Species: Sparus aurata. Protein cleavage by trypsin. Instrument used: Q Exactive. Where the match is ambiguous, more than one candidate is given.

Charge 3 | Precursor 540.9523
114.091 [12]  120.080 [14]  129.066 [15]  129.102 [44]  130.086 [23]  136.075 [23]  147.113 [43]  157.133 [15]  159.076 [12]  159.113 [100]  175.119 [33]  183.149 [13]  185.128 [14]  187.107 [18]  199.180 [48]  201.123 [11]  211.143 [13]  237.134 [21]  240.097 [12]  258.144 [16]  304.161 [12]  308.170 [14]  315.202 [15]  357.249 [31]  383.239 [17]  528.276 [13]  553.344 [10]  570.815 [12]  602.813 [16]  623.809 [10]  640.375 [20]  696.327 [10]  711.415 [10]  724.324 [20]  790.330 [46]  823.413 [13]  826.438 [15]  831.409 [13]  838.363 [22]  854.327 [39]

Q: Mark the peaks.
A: y1+ +K 147.11; y3+ +HV 383.24; y5+ +AV 553.34; y6+ +S 640.38; y7+ +A 711.42; y8+ +D 826.44; b2+ +SV 187.11; b3+ +A 258.14; b7+ 696.33; y1-H2O+ 129.10; y1-NH3+ 130.09; y12-H2O++ 623.81; a2+ 159.11; int. AVH 308.17

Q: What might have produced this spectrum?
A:
* SVAVHSDVDASAVHVK: 0.90

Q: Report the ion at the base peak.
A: m/z 159.113 is assigned as a2+, that is, the first 2 residues (SV), charge 1+, minus CO.

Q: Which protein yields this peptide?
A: Propionyl-CoA carboxylase alpha chain, mitochondrial (PCCA, A0A671W3Z5), residues 85 to 100.

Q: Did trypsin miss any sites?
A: None.